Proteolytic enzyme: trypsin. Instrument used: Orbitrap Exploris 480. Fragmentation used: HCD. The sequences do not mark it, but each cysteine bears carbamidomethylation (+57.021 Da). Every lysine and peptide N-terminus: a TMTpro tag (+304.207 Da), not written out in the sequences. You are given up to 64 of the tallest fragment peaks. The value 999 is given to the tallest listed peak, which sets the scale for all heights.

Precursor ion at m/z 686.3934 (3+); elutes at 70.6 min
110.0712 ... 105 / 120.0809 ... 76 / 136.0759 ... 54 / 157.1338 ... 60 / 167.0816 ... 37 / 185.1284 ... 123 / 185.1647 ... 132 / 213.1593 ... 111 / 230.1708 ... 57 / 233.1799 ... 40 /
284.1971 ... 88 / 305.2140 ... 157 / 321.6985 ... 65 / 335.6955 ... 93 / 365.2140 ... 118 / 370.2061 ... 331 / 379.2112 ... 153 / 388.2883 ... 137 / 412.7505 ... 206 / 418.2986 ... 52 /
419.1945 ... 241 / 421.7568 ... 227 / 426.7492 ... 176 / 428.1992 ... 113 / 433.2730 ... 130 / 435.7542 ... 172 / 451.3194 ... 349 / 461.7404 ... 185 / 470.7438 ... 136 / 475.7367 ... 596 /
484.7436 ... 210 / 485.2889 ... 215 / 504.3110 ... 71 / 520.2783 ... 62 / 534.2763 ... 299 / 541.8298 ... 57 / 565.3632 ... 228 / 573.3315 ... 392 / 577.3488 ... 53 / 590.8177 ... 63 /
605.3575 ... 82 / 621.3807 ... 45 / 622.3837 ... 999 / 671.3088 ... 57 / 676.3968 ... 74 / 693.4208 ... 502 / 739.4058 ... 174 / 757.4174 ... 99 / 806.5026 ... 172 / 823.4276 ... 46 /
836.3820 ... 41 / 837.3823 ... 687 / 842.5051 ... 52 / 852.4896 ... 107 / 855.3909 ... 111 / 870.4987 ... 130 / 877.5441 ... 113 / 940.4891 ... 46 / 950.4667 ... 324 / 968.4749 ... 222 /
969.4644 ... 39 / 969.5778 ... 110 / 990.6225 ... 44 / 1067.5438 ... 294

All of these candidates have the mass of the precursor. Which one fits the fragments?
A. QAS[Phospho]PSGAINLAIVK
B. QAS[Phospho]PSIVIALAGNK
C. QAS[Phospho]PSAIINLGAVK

QAS[Phospho]PSIVIALAGNK, choice B. Per candidate, the matched b and y ions number 5 for A, 13 for B and 5 for C.

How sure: 0.99
Ions assigned:
622.3837 → y3
837.3823 → b5-H2O
693.4208 → y4
573.3315 → b3-H3PO4
451.3194 → y1
950.4667 → b6-H2O
1067.5438 → b7
565.3632 → y2
968.4749 → b6
806.5026 → y5
305.2140 → cleaved tag
185.1647 → internal IV-CO
433.2730 → b1
870.4987 → b6-H3PO4
185.1284 → internal IA
877.5441 → y6
855.3909 → b5
213.1593 → internal IV
969.5778 → b7-H3PO4
757.4174 → b5-H3PO4
284.1971 → internal VIA
605.3575 → y3-NH3
676.3968 → y4-NH3
504.3110 → b2
157.1338 → internal IA-CO
671.3088 → b3
990.6225 → y7